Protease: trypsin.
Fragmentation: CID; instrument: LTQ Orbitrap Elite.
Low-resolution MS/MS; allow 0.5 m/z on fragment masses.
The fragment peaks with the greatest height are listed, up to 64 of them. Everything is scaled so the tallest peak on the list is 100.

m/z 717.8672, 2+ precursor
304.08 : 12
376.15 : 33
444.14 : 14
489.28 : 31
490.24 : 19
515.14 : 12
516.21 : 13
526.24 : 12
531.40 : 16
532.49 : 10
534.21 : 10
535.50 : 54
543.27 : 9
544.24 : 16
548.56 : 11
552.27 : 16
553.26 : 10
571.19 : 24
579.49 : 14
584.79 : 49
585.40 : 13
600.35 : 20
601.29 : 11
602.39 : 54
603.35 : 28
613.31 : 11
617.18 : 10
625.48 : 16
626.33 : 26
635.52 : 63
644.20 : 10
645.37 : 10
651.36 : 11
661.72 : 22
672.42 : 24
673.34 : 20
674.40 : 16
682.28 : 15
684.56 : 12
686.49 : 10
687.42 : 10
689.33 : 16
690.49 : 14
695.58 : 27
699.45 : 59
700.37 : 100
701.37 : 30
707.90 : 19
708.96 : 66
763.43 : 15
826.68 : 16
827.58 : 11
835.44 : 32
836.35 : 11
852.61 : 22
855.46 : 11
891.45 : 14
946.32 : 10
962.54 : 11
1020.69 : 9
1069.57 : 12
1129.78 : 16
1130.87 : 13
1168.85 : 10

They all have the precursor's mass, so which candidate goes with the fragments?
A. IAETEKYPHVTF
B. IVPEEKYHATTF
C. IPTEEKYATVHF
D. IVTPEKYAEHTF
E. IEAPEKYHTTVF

The answer is A.

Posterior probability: 0.99
Fragment matches: y5 600.35, y6 763.43, y7 891.45, y8 1020.69, b5 544.24, b6 672.42, b7 835.44, b9 1069.57, b9++ 535.50, b10++ 584.79, b11++ 635.52, b5-H2O 526.24, a5 516.21, parent-H2O++ 708.96, y5 isotope 601.29, b7 isotope 836.35